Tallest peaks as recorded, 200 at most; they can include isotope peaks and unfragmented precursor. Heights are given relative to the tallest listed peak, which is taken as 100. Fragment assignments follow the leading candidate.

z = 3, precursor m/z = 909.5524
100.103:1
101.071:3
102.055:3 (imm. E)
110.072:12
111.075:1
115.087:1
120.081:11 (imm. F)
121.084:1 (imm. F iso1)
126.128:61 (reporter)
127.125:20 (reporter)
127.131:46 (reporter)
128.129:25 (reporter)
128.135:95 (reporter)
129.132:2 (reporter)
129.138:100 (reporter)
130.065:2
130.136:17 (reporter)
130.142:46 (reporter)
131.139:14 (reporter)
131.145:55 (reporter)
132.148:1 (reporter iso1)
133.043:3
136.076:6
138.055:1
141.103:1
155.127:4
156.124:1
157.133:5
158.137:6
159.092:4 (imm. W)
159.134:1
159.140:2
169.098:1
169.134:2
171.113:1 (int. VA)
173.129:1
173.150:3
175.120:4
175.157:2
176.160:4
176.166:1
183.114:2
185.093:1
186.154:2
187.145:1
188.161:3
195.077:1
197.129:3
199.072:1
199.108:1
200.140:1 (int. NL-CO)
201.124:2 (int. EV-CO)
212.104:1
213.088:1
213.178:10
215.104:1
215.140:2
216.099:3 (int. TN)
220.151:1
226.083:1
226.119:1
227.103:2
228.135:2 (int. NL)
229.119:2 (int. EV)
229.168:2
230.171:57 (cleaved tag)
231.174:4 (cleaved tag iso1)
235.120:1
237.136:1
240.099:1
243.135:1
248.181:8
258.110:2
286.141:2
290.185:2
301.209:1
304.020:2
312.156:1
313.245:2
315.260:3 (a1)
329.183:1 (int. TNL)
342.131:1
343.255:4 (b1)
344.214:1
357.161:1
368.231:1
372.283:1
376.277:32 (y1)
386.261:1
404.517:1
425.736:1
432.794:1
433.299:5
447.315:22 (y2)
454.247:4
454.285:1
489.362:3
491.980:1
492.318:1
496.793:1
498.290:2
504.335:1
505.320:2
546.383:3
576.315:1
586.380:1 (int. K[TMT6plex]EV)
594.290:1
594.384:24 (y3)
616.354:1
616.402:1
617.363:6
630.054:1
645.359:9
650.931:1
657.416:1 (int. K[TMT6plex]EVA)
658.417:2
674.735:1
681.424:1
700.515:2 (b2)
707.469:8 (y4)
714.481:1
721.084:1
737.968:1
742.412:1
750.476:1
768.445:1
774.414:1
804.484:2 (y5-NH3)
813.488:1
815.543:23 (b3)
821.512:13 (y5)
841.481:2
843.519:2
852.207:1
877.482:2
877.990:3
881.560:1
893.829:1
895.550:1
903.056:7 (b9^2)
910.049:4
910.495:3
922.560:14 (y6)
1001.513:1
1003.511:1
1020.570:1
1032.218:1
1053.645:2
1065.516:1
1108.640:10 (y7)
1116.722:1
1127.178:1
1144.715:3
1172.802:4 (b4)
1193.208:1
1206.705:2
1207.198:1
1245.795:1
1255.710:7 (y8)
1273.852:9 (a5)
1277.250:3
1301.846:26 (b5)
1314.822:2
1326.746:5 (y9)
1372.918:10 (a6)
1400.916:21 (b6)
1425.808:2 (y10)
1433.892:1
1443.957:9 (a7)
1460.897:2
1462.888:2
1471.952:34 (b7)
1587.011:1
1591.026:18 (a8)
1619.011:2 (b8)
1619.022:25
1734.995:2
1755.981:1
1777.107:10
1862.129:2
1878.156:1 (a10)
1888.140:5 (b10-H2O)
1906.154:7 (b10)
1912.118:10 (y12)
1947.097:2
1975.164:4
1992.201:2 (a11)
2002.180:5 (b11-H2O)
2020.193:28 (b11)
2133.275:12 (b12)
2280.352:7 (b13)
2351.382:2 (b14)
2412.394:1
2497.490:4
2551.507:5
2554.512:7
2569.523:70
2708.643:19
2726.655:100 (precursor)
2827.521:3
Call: [TMT6plex]-LK[TMT6plex]DK[TMT6plex]EVAFWTNLFAK[TMT6plex] [99%]
PTMs: a TMT 6/10/11-plex tag on the N-terminus, a TMT 6/10/11-plex tag on K2, a TMT 6/10/11-plex tag on K4 and a TMT 6/10/11-plex tag on K15
Molecular formula: C119[13C]16H212N24[15N]4O30
Explained intensity: 73%
Source protein: Liver carboxylesterase 1 (CES1, P23141)
Residues: 539-553
Neutral mass: 2725.635 Da
Order not fixed by the main ion series: none

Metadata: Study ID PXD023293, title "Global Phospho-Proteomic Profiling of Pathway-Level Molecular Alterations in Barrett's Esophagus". Sample origin: Homo sapiens. Experimental condition: material: esophageal biopsy; multiplexed: Barrett's esophagus, paired adjacent normal and non-Barrett's control biopsies. Protease used: trypsin. Instrument for these spectra: Q Exactive HF-X. Peaks come from MaxQuant's processed lists, in which most multiply charged fragments are given as 1+.